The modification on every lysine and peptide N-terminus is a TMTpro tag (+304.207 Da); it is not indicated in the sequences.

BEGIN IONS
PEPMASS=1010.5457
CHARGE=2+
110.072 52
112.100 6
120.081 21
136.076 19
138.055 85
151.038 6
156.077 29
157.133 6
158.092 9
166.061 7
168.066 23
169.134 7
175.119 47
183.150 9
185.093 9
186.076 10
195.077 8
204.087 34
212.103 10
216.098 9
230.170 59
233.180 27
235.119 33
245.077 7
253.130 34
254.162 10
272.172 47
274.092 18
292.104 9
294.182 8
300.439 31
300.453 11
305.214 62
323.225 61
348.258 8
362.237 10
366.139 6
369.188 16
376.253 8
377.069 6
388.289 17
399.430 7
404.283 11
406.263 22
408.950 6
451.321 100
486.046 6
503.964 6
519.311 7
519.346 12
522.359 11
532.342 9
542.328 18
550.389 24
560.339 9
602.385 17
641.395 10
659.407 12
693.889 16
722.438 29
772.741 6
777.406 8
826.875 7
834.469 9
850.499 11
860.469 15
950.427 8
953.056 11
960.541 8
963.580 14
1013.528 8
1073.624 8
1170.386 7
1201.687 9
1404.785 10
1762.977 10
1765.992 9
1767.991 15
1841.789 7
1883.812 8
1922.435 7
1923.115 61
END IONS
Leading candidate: TIT(ph)EEVIQGDVK
How sure: very high, 99%
Chemical formula: C73[13C]14H149N16[15N]4O31P; Calculated mass: 2019.0786 Da; Precursor mass error: -0.9 ppm; Intensity explained: 21%; Bonds covered: 7 of 11; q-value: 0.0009; Protein match: Xin actin-binding repeat-containing protein 2 (XIRP2, A4UGR9); Taxon: Homo sapiens
Peak annotations:
| m/z | ion |
|---|---|
| 305.214 | tag ion |
| 406.263 | b1 |
| 451.321 | y1 |
| 519.346 | b2 |
| 550.389 | y2 |
| 602.385 | b3-98 |
| 722.438 | y4 |
| 850.499 | y5 |
| 860.469 | b5-98 |
| 963.580 | y6 |

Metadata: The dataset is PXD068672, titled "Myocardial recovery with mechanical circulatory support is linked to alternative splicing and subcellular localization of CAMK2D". Material from Homo sapiens was analysed. Experimental condition: material: left ventricular myocardium. Enzyme used for proteolysis: trypsin. For these measurements the instrument was Q Exactive HF-X. The software merged each recognised isotope cluster into one peak at charge 1.